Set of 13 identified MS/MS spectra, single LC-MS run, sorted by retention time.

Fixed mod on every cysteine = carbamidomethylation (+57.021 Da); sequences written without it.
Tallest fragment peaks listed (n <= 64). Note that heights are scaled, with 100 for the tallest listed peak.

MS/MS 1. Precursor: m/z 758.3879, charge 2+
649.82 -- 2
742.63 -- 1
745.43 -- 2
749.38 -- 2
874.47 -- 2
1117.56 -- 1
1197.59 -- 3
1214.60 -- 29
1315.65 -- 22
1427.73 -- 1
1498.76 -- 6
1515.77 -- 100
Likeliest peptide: SITPDQEKENLNK
Reliability: fairly high, 90%
Calculated monoisotopic mass: 1514.7577 Da | Neutral mass: 1514.761 Da | Stretches of unproven order: S1-I2, D5-Q6, K8-K13
Labelled peaks: 745.43 y(6); 874.47 y(7); 1117.56 y(9); 1214.60 y(10); 1315.65 y(11); 1197.59 y(10)-NH3; 649.82 y(11)-NH3++; 749.38 precursor-H2O++; 1515.77 precursor

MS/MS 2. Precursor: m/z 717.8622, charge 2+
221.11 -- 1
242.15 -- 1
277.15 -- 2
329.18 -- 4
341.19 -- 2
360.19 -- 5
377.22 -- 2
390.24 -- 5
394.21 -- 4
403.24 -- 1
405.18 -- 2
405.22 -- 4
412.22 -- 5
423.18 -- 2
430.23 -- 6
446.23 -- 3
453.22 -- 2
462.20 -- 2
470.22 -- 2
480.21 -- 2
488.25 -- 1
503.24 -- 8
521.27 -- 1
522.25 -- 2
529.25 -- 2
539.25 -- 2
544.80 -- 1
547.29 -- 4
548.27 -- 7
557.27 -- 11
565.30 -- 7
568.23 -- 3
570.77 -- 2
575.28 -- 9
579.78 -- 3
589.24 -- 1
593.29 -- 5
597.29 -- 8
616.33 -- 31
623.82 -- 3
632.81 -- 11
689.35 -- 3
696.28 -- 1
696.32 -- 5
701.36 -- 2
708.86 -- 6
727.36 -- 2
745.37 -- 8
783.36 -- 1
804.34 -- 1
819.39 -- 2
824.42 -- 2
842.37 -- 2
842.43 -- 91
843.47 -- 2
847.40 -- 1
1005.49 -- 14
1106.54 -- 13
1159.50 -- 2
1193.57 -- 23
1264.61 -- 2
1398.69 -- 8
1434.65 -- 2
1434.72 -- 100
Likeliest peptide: GLASTYPEPEDKK
Reliability: high, 99%
Calculated monoisotopic mass: 1433.7038 Da | Neutral mass: 1433.710 Da | Stretches of unproven order: P9-E10, D11-K13
Labelled peaks: 390.24 y(3); 616.33 y(5); 745.37 y(6); 842.43 y(7); 1005.49 y(8); 1106.54 y(9); 1193.57 y(10); 597.29 y(10)++; 1264.61 y(11); 632.81 y(11)++; 689.35 y(12)++; 329.18 b(4); 430.23 b(5); 593.29 b(6); 819.39 b(8); 727.36 y(6)-H2O; 824.42 y(7)-H2O; 412.22 b(5)-H2O; 575.28 b(6)-H2O; 565.30 a(6); 708.86 precursor-H2O++; 1434.72 precursor; 568.23 internal-PEPED; 696.32 internal-PEPEDK

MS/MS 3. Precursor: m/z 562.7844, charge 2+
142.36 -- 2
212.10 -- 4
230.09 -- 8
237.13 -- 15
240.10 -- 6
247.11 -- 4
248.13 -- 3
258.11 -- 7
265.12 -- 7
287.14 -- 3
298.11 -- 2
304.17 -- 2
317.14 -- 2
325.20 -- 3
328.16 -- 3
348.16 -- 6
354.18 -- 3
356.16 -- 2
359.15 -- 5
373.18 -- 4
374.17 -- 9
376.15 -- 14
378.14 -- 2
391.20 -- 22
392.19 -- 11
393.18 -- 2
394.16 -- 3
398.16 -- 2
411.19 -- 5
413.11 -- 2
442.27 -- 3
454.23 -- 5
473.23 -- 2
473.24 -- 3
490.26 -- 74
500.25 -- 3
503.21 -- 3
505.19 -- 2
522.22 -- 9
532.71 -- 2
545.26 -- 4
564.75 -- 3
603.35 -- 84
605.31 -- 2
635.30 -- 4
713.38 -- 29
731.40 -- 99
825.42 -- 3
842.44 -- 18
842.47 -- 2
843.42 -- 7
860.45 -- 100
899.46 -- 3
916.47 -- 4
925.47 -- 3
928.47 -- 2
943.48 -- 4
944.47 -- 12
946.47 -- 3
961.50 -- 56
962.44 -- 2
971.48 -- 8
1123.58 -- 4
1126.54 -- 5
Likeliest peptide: YTEQIVSER
Reliability: high, 99%
Calculated monoisotopic mass: 1123.5510 Da | Neutral mass: 1123.554 Da | Stretches of unproven order: E8-R9
Labelled peaks: 304.17 y(2); 391.20 y(3); 490.26 y(4); 603.35 y(5); 731.40 y(6); 860.45 y(7); 961.50 y(8); 265.12 b(2); 394.16 b(3); 522.22 b(4); 635.30 b(5); 373.18 y(3)-H2O; 374.17 y(3)-NH3; 473.24 y(4)-NH3; 713.38 y(6)-H2O; 842.44 y(7)-H2O; 843.42 y(7)-NH3; 943.48 y(8)-H2O; 944.47 y(8)-NH3; 247.11 b(2)-H2O; 376.15 b(3)-H2O; 505.19 b(4)-NH3; 359.15 internal-TEQ

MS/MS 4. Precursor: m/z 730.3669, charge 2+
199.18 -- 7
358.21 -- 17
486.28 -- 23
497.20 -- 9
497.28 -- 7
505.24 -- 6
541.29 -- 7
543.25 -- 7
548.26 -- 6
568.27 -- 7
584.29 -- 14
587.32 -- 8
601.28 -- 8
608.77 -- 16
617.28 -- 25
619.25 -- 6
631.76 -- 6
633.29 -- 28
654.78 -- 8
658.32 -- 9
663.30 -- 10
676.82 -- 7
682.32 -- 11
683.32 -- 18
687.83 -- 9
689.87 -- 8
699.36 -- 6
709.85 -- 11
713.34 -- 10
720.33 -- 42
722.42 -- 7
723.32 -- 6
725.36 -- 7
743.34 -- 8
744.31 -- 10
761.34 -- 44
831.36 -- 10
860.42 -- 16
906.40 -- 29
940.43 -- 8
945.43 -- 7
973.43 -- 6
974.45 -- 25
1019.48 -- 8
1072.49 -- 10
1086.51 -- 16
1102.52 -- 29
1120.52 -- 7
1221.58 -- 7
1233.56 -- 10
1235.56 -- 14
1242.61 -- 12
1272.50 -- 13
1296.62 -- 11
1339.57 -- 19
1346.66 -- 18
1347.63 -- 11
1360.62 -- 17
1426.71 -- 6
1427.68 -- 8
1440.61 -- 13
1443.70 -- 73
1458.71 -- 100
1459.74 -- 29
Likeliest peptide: IIMQNVQEENNK
Reliability: high, 99%
Calculated monoisotopic mass: 1458.7137 Da | Neutral mass: 1458.719 Da | Stretches of unproven order: E8-K12
Labelled peaks: 633.29 y(5); 761.34 y(6); 860.42 y(7); 974.45 y(8); 1102.52 y(9); 1233.56 y(10); 617.28 y(10)++; 1346.66 y(11); 358.21 b(3); 486.28 b(4); 743.34 y(6)-H2O; 744.31 y(6)-NH3; 543.25 y(9)-NH3++; 608.77 y(10)-NH3++; 1296.62 b(11)-NH3; 199.18 a(2)

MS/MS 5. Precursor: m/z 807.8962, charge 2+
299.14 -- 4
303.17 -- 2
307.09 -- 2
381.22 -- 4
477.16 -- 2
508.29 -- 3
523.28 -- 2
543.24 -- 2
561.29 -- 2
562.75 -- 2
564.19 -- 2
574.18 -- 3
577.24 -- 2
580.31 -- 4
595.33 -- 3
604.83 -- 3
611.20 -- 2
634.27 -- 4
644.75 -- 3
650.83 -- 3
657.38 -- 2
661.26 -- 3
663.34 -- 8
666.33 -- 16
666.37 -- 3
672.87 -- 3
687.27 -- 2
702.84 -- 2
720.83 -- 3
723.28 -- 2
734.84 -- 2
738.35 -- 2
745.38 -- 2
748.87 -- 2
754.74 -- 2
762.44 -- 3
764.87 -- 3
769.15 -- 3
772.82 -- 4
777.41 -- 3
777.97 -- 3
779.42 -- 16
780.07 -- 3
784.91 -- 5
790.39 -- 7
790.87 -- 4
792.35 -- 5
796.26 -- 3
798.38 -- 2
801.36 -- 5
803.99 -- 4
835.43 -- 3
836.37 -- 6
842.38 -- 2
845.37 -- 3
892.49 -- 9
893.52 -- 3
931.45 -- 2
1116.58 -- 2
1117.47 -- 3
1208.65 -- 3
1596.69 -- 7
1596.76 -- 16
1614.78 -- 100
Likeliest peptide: EYDSDIIISGHTHK
Reliability: fairly high, 90%
Calculated monoisotopic mass: 1613.7686 Da | Neutral mass: 1613.778 Da | Stretches of unproven order: E1-I6, S9-H13
Labelled peaks: 666.33 y(6); 779.42 y(7); 892.49 y(8); 723.28 b(6); 836.37 b(7); 734.84 b(13)++; 561.29 y(5)-H2O; 595.33 y(11)-H2O++; 477.16 b(4)-H2O; 931.45 b(8)-H2O; 1614.78 precursor

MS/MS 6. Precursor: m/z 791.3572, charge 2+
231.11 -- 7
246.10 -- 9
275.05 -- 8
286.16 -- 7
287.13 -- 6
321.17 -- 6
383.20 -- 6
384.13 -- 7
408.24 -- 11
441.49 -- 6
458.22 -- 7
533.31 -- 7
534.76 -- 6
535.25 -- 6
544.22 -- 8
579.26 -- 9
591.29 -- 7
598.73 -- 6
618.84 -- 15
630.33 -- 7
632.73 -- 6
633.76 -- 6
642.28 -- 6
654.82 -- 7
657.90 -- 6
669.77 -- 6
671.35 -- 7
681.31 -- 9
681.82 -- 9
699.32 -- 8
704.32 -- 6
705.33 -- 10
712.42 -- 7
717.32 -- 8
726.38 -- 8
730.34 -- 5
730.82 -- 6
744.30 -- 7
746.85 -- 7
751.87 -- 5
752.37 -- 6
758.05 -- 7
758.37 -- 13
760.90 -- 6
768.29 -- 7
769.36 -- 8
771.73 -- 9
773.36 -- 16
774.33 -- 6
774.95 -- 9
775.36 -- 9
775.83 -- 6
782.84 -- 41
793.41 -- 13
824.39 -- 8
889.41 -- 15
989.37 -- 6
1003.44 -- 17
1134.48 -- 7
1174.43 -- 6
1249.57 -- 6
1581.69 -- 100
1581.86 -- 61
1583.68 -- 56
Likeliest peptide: YGINMNNANENEAK
Reliability: fairly high, 90%
Calculated monoisotopic mass: 1580.6889 Da | Neutral mass: 1580.700 Da | Stretches of unproven order: Y1-G2, I3-N4, N9-K14
Labelled peaks: 704.32 y(6); 775.36 y(7); 889.41 y(8); 1003.44 y(9); 1134.48 y(10); 681.31 y(12)++; 579.26 b(5); 782.84 precursor-NH3++

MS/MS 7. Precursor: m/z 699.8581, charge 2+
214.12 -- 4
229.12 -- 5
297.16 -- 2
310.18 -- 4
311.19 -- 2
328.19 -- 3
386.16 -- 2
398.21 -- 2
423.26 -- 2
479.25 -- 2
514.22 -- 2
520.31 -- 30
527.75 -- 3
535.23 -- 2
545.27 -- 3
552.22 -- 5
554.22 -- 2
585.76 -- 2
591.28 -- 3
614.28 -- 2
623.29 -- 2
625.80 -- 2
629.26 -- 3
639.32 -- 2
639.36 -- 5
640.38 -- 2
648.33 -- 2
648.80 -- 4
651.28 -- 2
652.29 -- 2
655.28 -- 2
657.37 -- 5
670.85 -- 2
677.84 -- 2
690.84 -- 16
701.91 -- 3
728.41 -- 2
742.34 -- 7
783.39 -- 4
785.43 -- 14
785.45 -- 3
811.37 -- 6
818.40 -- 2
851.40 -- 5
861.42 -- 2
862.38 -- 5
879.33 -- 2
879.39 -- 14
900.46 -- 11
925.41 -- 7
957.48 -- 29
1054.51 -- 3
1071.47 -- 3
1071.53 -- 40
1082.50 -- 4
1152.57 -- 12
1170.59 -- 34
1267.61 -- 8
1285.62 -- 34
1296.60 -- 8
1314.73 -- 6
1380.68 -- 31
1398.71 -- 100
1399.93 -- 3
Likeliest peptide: IDVNGDGAHPLYK
Reliability: high, 99%
Calculated monoisotopic mass: 1397.6939 Da | Neutral mass: 1397.702 Da | Stretches of unproven order: Y12-K13
Labelled peaks: 310.18 y(2); 423.26 y(3); 520.31 y(4); 657.37 y(5); 728.41 y(6); 785.43 y(7); 900.46 y(8); 957.48 y(9); 479.25 y(9)++; 1071.53 y(10); 1170.59 y(11); 1285.62 y(12); 229.12 b(2); 328.19 b(3); 614.28 b(6); 742.34 b(8); 879.39 b(9); 545.27 b(11)++; 1054.51 y(10)-NH3; 527.75 y(10)-NH3++; 1152.57 y(11)-H2O; 1267.61 y(12)-H2O; 862.38 b(9)-NH3; 851.40 a(9); 690.84 precursor-H2O++; 1398.71 precursor; 386.16 internal-DVNG

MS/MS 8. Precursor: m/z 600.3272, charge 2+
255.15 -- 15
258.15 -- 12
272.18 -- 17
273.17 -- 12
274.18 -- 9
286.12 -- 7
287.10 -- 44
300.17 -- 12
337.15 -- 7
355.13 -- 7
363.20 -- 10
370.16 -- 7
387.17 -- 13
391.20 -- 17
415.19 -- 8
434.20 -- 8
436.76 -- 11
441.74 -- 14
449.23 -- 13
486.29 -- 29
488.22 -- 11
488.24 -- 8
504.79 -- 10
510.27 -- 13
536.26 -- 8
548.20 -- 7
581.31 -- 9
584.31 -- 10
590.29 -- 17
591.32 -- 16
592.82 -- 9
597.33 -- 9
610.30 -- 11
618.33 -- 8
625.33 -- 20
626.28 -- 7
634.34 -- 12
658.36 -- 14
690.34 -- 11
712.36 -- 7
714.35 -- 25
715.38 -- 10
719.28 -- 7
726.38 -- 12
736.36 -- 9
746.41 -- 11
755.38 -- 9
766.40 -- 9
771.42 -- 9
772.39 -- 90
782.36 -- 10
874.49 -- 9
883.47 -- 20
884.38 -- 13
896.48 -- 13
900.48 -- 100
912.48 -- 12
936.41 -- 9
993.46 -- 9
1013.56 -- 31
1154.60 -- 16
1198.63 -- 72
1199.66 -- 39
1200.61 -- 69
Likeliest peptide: WLKNGDPIEK
Reliability: fairly high, 90%
Calculated monoisotopic mass: 1198.6346 Da | Neutral mass: 1198.640 Da | Stretches of unproven order: N4-D6, P7-K10
Labelled peaks: 486.29 y(4); 772.39 y(7); 900.48 y(8); 1013.56 y(9); 300.17 b(2); 714.35 b(6); 258.15 y(2)-H2O; 883.47 y(8)-NH3; 441.74 y(8)-H2O++; 581.31 b(5)-H2O; 272.18 a(2); 591.32 precursor-H2O++; 287.10 internal-NGD

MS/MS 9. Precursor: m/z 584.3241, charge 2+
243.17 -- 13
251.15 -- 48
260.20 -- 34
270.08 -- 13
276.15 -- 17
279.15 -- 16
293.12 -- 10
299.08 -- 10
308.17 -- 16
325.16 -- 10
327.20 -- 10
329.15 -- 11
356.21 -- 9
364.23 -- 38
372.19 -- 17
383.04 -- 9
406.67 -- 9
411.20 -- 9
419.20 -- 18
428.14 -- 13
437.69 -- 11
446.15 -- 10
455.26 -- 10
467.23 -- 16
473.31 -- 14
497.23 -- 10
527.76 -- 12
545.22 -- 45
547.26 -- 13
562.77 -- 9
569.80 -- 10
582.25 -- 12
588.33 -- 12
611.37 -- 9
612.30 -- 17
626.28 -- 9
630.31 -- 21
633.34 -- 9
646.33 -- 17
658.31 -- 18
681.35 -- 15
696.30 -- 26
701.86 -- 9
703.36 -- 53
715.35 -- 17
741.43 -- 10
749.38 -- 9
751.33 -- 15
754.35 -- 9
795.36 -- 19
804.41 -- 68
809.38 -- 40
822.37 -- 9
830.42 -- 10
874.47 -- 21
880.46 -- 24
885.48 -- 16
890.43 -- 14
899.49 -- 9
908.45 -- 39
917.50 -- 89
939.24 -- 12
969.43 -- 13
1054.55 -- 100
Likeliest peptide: IHLTDDGGVIK
Reliability: high, 99%
Calculated monoisotopic mass: 1166.6295 Da | Neutral mass: 1166.634 Da | Stretches of unproven order: I10-K11
Labelled peaks: 260.20 y(2); 473.31 y(5); 588.33 y(6); 703.36 y(7); 804.41 y(8); 917.50 y(9); 1054.55 y(10); 251.15 b(2); 364.23 b(3); 809.38 b(8); 908.45 b(9); 243.17 y(2)-NH3; 899.49 y(9)-H2O; 890.43 b(9)-H2O; 880.46 a(9); 329.15 internal-DGGV; 467.23 internal-HLTD

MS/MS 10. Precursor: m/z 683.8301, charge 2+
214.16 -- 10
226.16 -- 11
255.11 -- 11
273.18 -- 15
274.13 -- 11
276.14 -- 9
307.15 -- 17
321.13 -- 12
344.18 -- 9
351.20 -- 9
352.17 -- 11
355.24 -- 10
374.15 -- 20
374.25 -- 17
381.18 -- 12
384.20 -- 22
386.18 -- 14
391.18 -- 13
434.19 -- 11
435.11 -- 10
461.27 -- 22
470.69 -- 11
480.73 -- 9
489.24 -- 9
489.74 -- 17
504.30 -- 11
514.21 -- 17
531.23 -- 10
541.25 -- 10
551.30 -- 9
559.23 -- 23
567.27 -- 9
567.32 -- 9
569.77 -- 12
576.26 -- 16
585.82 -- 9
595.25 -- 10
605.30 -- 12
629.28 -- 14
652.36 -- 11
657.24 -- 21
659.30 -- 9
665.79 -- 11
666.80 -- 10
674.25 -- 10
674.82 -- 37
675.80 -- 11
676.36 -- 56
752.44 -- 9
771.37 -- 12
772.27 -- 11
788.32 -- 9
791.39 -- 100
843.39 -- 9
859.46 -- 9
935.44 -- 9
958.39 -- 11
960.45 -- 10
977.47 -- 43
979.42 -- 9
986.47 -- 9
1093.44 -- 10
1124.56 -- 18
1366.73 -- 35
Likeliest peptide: QNFWDNTSNLK
Reliability: high, 99%
Calculated monoisotopic mass: 1365.6313 Da | Neutral mass: 1365.646 Da | Stretches of unproven order: Q1-N2, N6-T7, N9-K11
Labelled peaks: 374.25 y(3); 461.27 y(4); 676.36 y(6); 791.39 y(7); 977.47 y(8); 489.24 y(8)++; 1124.56 y(9); 576.26 b(4); 960.45 y(8)-NH3; 480.73 y(8)-NH3++; 559.23 b(4)-NH3; 674.25 b(5)-NH3; 674.82 precursor-H2O++

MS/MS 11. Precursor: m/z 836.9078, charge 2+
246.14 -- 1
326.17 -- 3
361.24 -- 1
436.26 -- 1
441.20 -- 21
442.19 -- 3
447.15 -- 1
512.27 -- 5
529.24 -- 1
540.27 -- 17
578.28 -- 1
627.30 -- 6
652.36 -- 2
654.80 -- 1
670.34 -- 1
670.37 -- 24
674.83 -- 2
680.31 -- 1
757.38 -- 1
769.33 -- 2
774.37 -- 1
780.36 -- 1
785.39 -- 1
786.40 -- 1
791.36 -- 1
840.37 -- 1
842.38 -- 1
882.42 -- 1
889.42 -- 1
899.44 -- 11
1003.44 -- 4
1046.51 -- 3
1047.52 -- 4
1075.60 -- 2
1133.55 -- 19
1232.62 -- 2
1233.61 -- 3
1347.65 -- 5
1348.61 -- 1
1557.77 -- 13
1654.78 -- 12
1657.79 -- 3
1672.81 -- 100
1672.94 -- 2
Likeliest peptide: DPLDVSFNDPHAAFK
Reliability: high, 99%
Calculated monoisotopic mass: 1671.7893 Da | Neutral mass: 1671.801 Da | Stretches of unproven order: P2-L3, P10-H11, A13-K15
Labelled peaks: 436.26 y(4); 670.37 y(6); 785.39 y(7); 899.44 y(8); 1046.51 y(9); 1133.55 y(10); 1232.62 y(11); 1347.65 y(12); 1557.77 y(14); 326.17 b(3); 441.20 b(4); 540.27 b(5); 627.30 b(6); 774.37 b(7); 1003.44 b(9); 654.80 b(12)++; 882.42 y(8)-NH3; 512.27 a(5); 1672.81 precursor; 1047.52 y(9) iso1

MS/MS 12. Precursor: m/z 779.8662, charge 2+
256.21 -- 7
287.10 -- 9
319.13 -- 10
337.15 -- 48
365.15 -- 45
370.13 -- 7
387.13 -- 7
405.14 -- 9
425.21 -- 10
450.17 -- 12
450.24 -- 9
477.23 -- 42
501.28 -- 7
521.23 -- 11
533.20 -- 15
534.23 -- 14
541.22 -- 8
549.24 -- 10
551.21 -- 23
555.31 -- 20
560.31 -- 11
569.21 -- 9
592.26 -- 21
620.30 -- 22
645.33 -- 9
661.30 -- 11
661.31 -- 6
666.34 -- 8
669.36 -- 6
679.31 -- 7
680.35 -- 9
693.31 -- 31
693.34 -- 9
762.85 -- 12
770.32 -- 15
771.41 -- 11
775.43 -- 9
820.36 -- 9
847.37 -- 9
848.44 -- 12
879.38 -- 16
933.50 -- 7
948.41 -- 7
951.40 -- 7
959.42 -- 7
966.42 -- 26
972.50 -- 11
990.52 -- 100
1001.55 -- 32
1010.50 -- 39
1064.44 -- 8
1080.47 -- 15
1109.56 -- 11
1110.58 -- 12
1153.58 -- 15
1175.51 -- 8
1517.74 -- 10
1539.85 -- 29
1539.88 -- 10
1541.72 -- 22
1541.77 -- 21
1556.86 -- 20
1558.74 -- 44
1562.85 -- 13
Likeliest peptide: DNGYVYNITGWEK
Reliability: fairly high, 90%
Calculated monoisotopic mass: 1557.7100 Da | Neutral mass: 1557.718 Da | Stretches of unproven order: D1-G3, Y6-I8, T9-K13
Labelled peaks: 620.30 y(5); 1010.50 y(8); 1109.56 y(9); 287.10 b(3); 450.17 b(4); 549.24 b(5); 1080.47 b(10)-NH3; 521.23 a(5)

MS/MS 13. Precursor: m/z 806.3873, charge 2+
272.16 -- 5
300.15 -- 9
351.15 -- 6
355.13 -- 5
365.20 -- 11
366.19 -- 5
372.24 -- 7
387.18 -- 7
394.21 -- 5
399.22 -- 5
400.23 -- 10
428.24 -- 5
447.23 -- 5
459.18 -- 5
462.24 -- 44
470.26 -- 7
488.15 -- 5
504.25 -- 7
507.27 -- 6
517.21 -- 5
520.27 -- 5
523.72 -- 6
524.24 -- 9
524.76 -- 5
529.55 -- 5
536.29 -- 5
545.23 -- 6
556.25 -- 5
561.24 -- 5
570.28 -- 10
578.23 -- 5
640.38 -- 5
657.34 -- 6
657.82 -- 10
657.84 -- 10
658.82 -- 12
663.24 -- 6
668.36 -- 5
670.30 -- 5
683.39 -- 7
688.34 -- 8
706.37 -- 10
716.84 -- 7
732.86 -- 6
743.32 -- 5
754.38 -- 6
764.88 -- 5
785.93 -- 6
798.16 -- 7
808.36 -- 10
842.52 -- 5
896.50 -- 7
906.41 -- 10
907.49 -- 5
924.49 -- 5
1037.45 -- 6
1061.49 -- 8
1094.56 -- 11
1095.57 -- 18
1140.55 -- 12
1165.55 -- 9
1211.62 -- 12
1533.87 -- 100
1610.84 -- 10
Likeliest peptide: FGLEGCEIMIPAM[+15.9949]K
Reliability: fairly high, 90%
Calculated monoisotopic mass: 1610.7507 Da | Neutral mass: 1610.760 Da | Stretches of unproven order: G2-E4, C6-I8, P11-K14
Labelled peaks: 462.24 y(4); 706.37 y(6); 1165.55 y(10); 732.86 y(13)++; 447.23 b(4); 504.25 b(5); 906.41 b(8); 1037.45 b(9)

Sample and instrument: Peptides were produced with trypsin as the protease. Instrument used: timsTOF Pro.